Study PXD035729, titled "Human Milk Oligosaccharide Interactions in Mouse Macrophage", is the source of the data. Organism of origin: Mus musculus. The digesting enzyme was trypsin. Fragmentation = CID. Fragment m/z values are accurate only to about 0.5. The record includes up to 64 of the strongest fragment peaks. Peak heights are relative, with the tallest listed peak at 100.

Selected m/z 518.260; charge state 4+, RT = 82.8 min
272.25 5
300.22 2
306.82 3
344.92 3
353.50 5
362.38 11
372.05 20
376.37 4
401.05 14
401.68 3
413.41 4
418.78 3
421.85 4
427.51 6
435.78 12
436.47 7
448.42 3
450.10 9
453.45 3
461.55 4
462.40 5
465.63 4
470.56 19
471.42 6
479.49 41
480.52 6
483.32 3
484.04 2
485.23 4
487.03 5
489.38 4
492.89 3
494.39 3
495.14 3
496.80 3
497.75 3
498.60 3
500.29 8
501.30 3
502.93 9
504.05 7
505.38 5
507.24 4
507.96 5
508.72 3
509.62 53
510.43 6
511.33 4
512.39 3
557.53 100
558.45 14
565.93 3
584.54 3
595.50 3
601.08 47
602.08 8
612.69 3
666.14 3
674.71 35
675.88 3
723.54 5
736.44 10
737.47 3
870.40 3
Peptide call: no peptide assigned